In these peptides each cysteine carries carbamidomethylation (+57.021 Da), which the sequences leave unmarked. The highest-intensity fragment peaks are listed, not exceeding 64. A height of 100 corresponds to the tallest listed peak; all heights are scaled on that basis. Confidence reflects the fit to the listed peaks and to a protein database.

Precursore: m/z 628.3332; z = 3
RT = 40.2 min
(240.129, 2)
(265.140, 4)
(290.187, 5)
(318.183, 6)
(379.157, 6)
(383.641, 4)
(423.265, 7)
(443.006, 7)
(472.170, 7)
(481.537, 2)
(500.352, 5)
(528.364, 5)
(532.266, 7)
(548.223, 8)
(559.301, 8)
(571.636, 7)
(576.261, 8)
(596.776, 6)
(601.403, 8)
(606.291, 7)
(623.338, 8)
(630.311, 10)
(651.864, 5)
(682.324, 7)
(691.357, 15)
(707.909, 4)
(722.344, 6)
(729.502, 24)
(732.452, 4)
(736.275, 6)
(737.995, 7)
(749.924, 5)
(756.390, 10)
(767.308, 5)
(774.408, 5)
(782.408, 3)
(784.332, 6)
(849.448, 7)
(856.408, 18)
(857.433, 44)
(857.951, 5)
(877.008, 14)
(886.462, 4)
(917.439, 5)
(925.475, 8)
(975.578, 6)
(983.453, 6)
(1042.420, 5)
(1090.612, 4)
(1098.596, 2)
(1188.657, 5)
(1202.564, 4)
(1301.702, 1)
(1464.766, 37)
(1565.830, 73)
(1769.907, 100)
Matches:
1) IGFTYNVDEDKTLVLR (highly likely, 90%)
Modified residues: none
Monoisotopic mass: 1881.9836 Da
Precursor error: -3.1 ppm
Bond coverage: 8 of 15
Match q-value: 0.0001
Taxon: Flavobacterium johnsoniae
Order not shown by the fragments: N6-D10, L13-R16
Fragment matches:
(240.129, 2) [none]
(265.140, 4) [none]
(290.187, 5) [a3]
(318.183, 6) [b3]
(379.157, 6) [none]
(383.641, 4) [none]
(423.265, 7) [none]
(443.006, 7) [none]
(472.170, 7) [none]
(481.537, 2) [none]
(500.352, 5) [y4]
(528.364, 5) [none]
(532.266, 7) [none]
(548.223, 8) [none]
(559.301, 8) [none]
(571.636, 7) [y14+++]
(576.261, 8) [none]
(596.776, 6) [none]
(601.403, 8) [y5]
(606.291, 7) [none]
(623.338, 8) [none]
(630.311, 10) [none]
(651.864, 5) [none]
(682.324, 7) [none]
(691.357, 15) [none]
(707.909, 4) [none]
(722.344, 6) [none]
(729.502, 24) [y6]
(732.452, 4) [none]
(736.275, 6) [none]
(737.995, 7) [none]
(749.924, 5) [none]
(756.390, 10) [none]
(767.308, 5) [none]
(774.408, 5) [y13-H2O++]
(782.408, 3) [none]
(784.332, 6) [none]
(849.448, 7) [none]
(856.408, 18) [none]
(857.433, 44) [none]
(857.951, 5) [none]
(877.008, 14) [none]
(886.462, 4) [none]
(917.439, 5) [none]
(925.475, 8) [none]
(975.578, 6) [none]
(983.453, 6) [none]
(1042.420, 5) [none]
(1090.612, 4) [none]
(1098.596, 2) [none]
(1188.657, 5) [none]
(1202.564, 4) [none]
(1301.702, 1) [y11]
(1464.766, 37) [y12]
(1565.830, 73) [y13]
(1769.907, 100) [y15]

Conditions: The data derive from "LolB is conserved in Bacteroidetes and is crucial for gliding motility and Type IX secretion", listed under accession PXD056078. The analysed material came from Flavobacterium johnsoniae. enzyme=trypsin. Tandem mass spectra were obtained on timsTOF Pro.